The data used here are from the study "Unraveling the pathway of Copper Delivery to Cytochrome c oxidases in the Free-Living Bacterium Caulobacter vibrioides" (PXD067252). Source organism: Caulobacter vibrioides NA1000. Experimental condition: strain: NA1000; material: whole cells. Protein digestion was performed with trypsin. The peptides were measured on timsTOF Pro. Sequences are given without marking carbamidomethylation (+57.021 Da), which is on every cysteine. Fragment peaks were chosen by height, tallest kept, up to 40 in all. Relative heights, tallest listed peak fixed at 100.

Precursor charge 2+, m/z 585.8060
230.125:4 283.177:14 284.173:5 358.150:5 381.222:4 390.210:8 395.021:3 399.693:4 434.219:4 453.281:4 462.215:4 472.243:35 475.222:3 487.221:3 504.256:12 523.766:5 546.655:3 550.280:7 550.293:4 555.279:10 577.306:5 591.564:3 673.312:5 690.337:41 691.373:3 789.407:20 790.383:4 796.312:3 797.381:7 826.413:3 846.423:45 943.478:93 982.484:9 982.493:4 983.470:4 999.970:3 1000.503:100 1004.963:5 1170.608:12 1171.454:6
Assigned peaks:
| m/z | ion |
|---|---|
| 358.150 | internal WNG |
| 390.210 | y3 |
| 472.243 | y8++ |
| 487.221 | y4-NH3 |
| 504.256 | y4 |
| 550.293 | y10++ |
| 673.312 | y5-NH3 |
| 690.337 | y5 |
| 789.407 | y6 |
| 846.423 | y7 |
| 943.478 | y8 |
| 983.470 | y9-NH3 |
| 1000.503 | y9 |
| 1170.608 | parent |
Possible peptides: {"AVGPGVWNGWK": 0.99}
Formula: C56H79N15O13
Bonds covered: 8 of 10
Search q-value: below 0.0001
Protein's organism: Caulobacter vibrioides
Precursor neutral mass: 1169.597 Da